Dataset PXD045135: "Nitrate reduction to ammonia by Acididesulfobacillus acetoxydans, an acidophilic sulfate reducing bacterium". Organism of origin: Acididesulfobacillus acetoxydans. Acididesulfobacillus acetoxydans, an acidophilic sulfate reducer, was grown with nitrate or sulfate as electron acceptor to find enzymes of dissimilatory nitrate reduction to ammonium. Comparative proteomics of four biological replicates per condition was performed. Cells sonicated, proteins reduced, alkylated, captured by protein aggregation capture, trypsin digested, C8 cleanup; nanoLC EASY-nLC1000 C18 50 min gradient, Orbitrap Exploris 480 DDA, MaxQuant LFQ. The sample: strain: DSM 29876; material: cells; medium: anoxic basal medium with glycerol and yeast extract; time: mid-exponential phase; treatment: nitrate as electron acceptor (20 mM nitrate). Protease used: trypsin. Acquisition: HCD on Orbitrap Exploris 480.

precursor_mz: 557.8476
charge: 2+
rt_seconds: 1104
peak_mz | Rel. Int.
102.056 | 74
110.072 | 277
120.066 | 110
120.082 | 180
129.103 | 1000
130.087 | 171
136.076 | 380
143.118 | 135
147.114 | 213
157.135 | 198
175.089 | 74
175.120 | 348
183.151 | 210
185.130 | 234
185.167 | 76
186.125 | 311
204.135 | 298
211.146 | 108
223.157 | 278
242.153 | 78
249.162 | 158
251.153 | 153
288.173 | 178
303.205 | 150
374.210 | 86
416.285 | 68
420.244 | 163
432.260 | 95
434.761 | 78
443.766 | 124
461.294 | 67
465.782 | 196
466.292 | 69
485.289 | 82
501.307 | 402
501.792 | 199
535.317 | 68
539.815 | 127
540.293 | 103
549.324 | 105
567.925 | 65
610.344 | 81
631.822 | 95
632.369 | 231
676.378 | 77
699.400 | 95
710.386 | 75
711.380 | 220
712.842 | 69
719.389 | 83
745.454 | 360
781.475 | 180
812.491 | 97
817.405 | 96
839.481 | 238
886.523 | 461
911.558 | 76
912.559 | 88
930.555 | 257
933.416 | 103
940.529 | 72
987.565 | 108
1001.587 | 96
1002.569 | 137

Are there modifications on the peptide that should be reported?
Modifications to report: none.

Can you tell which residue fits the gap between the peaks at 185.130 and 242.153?
Taking the difference yields 57.023, in agreement with glycine (G), residue mass 57.021.

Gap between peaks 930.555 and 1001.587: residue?
The difference is 71.032, which corresponds to alanine (A), residue mass 71.037.

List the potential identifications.
LAGKLSELVGK
Estimated confidence: 99%

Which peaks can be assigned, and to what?
102.056 imm. E | 129.103 y1-H2O | 130.087 y1-NH3 | 147.114 y1 | 157.135 a2 | 185.130 b2 | 186.125 y2-H2O | 204.135 y2 | 242.153 b3 | 303.205 y3 | 416.285 y4 | 465.782 y9²⁺ | 501.307 y10²⁺ | 549.324 precursor-NH3²⁺ | 632.369 y6 | 699.400 b7 | 745.454 y7 | 812.491 b8 | 911.558 b9 | 912.559 y9-H2O | 930.555 y9 | 1001.587 y10

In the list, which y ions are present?
y1, y2, y3, y4, y6, y7, y9 and y10.

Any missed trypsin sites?
Cleavage was missed after K4, for a total of 1.

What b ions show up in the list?
b2, b3, b7, b8 and b9.